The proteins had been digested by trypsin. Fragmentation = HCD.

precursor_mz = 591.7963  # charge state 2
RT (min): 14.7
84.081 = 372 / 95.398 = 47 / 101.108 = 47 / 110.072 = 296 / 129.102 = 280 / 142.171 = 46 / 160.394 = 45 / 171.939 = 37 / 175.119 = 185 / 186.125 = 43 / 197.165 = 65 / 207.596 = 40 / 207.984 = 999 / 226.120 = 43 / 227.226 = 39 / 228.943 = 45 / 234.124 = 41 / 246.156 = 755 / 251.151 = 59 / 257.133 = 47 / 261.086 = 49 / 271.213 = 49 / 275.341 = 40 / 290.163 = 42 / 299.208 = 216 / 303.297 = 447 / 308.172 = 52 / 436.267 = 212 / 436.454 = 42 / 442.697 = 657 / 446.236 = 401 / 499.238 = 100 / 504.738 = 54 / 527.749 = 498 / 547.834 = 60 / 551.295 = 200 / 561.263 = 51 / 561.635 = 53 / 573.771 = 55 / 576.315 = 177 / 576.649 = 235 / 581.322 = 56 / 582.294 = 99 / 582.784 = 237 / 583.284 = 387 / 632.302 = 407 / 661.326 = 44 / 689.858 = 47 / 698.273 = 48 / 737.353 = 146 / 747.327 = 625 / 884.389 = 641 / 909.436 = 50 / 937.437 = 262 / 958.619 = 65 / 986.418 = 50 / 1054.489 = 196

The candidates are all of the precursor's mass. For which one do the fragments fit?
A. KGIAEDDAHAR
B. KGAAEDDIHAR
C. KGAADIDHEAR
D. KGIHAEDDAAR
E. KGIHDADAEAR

Result: E, KGIHDADAEAR. Looking at matched b and y ions, we get 11 for A, 8 for B, 8 for C, 13 for D and 18 for E.

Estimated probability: 0.99
What each peak is:
imm(K-NH3) 84.08
a1 101.11
imm(H) 110.07
y1 175.12
b2 186.13
y2 246.16
internal-IH 251.15
a3 271.21
b3 299.21
internal-GIH 308.17
b4 436.27
y8^2 442.70
y4 446.24
y9^2 499.24
b10^2 504.74
y10^2 527.75
b5 551.30
y5 561.26
parent-NH3^2 583.28
y6 632.30
b7 737.35
y7 747.33
y8 884.39
a9 909.44
b9 937.44
y10 1054.49